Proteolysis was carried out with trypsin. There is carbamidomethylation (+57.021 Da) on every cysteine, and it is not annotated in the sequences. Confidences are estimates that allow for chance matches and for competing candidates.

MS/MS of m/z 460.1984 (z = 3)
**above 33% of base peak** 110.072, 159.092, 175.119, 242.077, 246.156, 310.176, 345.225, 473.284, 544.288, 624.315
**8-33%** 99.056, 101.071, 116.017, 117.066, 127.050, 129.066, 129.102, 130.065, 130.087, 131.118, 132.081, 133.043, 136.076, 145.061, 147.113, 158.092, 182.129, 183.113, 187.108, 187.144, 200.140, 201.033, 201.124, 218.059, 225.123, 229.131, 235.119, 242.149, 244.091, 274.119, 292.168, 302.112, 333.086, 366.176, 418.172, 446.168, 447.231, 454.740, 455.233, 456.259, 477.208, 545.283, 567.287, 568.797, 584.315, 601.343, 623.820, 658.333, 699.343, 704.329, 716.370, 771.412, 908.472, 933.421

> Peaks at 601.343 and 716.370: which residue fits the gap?
The two peaks differ by 115.027; this matches aspartate (D), residue mass 115.027.

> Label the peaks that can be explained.
imm. Q 101.071; a2 117.066; b2-H2O 127.050; imm. C(cam) 133.043; b2 145.061; y1-NH3 158.092; imm. W 159.092; y1 175.119; int GC 218.059; y2-NH3 229.131; b3-H2O 242.077; int DQ 244.091; y2 246.156; int DW-CO 274.119; int DW 302.112; int GCD 333.086; y3 345.225; a4 418.172; b4 446.168; y4-NH3 456.259; y4 473.284; y5-NH3 584.315; y5 601.343; y6-NH3 699.343; y6 716.370; y8 933.421

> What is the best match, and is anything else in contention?
GSDWGCDQQVAR [confident]
Apparently also in the isolation window: IQVEHLNPHYK (3+, m/z 459.91): y1 147.113; b2 242.149; y2 310.176; y4 544.288; y5 658.333; y6 771.412; y7 908.472